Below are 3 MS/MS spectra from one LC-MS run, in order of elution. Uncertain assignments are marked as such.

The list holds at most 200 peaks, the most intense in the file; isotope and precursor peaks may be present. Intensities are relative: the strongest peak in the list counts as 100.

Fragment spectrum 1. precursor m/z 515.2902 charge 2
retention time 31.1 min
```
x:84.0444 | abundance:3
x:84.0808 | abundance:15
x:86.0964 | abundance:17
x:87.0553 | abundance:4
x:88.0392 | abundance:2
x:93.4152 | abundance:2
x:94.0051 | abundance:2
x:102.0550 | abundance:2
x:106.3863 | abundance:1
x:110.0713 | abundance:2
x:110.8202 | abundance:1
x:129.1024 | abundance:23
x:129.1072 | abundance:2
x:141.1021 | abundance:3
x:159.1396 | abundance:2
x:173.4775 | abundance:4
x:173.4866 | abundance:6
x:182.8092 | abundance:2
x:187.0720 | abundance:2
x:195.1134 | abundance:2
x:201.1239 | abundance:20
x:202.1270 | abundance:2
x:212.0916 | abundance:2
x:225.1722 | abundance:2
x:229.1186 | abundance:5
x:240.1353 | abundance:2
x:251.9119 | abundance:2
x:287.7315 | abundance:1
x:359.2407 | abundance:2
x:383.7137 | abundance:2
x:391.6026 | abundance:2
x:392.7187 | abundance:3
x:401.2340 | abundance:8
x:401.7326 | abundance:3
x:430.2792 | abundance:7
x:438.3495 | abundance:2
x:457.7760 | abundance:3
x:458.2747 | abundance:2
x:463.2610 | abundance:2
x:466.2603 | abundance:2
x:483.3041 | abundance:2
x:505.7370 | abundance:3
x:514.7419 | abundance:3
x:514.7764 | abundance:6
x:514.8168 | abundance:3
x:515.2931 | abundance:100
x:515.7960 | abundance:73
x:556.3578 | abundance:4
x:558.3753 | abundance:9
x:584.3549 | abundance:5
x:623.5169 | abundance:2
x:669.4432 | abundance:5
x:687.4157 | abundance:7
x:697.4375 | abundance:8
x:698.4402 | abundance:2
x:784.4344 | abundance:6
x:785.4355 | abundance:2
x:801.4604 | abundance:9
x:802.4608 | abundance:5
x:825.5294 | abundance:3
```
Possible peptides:
#1 DLNEKARAL: 0.99
Elemental formula: C43H76N14O15
Precursor error: +4.3 ppm
Matched intensity: 72%
Protein match: Programmed cell death protein 10 (PDCD10, Q9BUL8)
Position in protein: 102-110
Residues whose order the peaks leave open: R7-L9
What each peak is:
359.2407,y3
430.2792,y4
558.3753,y5
687.4157,y6
801.4604,y7
401.2340,y7^2
457.7760,y8^2
229.1186,b2
784.4344,y7-NH3
392.7187,y7-NH3^2
88.0392,a1
201.1239,a2
515.2931,p^2
84.0444,immonium E-H2O
84.0808,immonium K-NH3
86.0964,immonium L/I
87.0553,immonium N
102.0550,immonium E
202.1270,a2 iso1
401.7326,y7^2 iso1
458.2747,y8^2 iso1
515.7960,p^2 iso1
785.4355,y7-NH3 iso1
802.4608,y7 iso1

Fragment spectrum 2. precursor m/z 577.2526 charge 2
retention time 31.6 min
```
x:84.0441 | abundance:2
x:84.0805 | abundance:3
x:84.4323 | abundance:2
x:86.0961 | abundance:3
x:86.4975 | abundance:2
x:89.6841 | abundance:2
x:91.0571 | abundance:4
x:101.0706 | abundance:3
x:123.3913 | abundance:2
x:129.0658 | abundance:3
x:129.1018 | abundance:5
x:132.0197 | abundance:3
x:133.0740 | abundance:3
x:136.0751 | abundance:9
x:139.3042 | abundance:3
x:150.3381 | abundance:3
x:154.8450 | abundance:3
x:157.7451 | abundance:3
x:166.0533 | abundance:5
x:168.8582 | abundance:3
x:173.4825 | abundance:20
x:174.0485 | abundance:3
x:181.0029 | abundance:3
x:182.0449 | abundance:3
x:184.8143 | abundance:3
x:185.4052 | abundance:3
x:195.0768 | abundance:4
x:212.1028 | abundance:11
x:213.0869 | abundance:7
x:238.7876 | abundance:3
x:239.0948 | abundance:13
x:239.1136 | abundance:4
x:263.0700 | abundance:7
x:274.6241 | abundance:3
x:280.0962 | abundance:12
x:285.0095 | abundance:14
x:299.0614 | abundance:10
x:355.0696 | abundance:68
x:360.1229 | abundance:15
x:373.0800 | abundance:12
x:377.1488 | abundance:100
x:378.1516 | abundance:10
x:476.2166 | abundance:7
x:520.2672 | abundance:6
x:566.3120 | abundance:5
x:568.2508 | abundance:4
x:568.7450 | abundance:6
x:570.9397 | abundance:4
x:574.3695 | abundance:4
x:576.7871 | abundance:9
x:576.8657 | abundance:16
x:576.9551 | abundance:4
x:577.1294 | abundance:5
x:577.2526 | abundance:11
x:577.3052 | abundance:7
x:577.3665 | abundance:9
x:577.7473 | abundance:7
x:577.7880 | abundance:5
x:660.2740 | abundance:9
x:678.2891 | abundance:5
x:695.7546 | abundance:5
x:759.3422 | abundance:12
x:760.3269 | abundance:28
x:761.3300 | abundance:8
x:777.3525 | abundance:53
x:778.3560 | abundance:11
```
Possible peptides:
#1 QQYGSNVPNM[+15.9949]: 0.90
Elemental formula: C47H72N14O18S
Precursor error: +3.2 ppm
Matched intensity: 52%
Protein match: Probable ATP-dependent RNA helicase DDX5 (DDX5, P17844)
Position in protein: 575-584
Residues whose order the peaks leave open: Q1-N6
What each peak is:
166.0533,y1
280.0962,y2
377.1488,y3
476.2166,y4
678.2891,b6
777.3525,b7
263.0700,y2-NH3
360.1229,y3-NH3
239.1136,b2-H2O
660.2740,b6-H2O
759.3422,b7-H2O
760.3269,b7-NH3
101.0706,a1
568.2508,p-H2O^2
577.2526,p^2
212.1028,int. PN
84.0441,immonium Q-NH3
136.0751,immonium Y
378.1516,y3 iso1
761.3300,b7-NH3 iso1
778.3560,b7 iso1

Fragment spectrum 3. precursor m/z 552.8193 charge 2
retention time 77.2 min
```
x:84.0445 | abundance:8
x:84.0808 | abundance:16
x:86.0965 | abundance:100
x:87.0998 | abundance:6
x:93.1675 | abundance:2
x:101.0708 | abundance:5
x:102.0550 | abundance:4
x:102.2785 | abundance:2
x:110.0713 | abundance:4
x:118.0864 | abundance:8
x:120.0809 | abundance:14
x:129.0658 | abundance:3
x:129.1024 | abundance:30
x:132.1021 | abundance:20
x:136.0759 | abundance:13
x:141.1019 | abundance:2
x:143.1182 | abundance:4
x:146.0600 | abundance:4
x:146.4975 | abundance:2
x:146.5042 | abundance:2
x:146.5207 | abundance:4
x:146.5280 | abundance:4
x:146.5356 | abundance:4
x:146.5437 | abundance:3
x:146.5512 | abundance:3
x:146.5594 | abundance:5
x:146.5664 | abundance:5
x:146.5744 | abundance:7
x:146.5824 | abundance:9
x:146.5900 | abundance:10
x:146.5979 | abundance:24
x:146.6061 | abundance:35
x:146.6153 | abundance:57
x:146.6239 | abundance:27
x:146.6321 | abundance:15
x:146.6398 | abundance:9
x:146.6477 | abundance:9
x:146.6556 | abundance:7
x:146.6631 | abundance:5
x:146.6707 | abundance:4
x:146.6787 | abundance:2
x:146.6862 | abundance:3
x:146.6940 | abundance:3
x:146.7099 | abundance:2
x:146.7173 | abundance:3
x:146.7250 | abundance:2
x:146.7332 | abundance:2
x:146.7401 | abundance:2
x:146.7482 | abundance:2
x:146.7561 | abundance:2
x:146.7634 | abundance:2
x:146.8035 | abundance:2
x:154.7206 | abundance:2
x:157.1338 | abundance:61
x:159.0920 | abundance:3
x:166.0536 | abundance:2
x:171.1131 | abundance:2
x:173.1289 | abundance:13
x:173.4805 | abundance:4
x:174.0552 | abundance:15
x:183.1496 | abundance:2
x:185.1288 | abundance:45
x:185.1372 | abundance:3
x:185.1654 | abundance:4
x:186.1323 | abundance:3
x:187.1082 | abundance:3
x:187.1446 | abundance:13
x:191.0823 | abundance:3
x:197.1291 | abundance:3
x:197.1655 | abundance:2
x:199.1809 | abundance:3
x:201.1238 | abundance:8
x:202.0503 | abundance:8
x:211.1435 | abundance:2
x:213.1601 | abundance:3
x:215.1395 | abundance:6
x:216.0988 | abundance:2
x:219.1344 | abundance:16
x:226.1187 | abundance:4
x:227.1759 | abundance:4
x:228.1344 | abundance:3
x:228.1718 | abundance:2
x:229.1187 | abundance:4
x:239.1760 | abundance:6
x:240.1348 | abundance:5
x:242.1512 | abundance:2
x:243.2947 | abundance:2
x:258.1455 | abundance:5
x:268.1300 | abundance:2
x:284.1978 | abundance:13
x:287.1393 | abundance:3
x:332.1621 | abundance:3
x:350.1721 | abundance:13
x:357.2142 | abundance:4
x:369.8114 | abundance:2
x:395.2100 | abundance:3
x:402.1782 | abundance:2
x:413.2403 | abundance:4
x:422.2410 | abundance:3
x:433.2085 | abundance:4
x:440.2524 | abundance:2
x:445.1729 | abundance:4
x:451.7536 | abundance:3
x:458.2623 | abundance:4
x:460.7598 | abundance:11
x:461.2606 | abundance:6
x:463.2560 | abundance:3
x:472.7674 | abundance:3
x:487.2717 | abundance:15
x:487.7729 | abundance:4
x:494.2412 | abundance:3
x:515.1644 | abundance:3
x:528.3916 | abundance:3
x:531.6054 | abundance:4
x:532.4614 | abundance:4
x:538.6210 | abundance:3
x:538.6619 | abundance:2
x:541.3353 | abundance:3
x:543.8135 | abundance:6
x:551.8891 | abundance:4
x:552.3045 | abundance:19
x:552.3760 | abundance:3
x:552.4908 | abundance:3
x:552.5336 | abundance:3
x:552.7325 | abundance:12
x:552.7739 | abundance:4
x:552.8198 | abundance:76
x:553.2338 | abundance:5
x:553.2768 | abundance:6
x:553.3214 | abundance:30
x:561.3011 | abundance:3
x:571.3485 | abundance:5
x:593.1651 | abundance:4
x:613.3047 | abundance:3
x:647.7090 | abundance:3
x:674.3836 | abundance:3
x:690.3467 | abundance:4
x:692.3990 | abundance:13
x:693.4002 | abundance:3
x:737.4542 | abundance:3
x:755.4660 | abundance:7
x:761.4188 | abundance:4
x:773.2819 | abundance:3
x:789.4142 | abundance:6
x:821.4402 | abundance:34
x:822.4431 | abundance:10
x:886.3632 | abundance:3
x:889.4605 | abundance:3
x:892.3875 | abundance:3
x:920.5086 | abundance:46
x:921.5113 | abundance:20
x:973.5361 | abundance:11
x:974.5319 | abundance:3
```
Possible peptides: not identified

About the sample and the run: The sample comes from Homo sapiens. Experimental condition: run type: fraction series; strain: SK-N-MC expressing HLA-A*02:01; material: cells; health: Ewing sarcoma; treatment: interferon gamma; dose: 100 IU/mL; time: 24 h; extract: HLA class I peptides (bb7.2 immunoprecipitation); fraction: 2. Peptides analyzed as is, no protease digest. The measurements used Orbitrap Fusion as the mass spectrometer and HCD for fragmentation.